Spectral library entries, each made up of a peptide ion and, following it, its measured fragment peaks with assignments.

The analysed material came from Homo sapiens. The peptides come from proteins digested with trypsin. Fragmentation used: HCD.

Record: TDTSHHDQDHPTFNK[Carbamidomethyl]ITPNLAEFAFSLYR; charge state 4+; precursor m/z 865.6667
1032.513  100 <y8>,
1103.546  93 <y9>,
903.473  81 <y7>,
756.402  73 <y6>,
685.364  59 <y5>,
1427.734  50 <y12>,
748.672  43 <b19 3+>,
1174.448  35 <b10>,
1037.385  33 <b9>,
1428.719  32,
1007.940  29 <b17-H2O 2+>,
359.204  29,
786.700  29 <b20 3+ isotope>,
538.298  28 <y4>,
573.732  26,
1216.631  25 <y10>,
1392.668  25,
909.901  24 <b15 2+>,
325.185  23 <internal-PNL>,
966.440  23 <b16 2+>,
582.593  22,
777.370  22,
817.339  20 <b14 2+>,
633.277  20,
609.321  19,
966.928  19,
742.994  19,
587.723  19 <b10 2+>,
794.309  19 <b7>,
1528.756  17 <y13>,
1016.959  17 <b17 2+>,
995.452  17,
672.307  17,
601.262  16,
1059.529  16,
786.362  16 <b20 3+>,
848.406  16,
1245.604  16,
1105.537  15,
672.633  15,
504.245  15,
514.221  14,
363.188  14,
1198.580  14,
948.911  14,
771.359  14,
1122.492  13 <b19 2+>,
284.126  12,
1529.779  12,
853.060  12 <b22 3+>,
635.628  12,
679.301  12,
743.670  12,
373.149  12,
780.685  12,
777.685  11,
1331.658  11,
714.369  11 <y12 2+>,
678.309  11 <b17 3+>,
724.344  11,
244.166  11,
249.123  11 <internal-TF>,
957.936  10 <b16-NH3 2+>,
999.447  10
Conf.: fairly high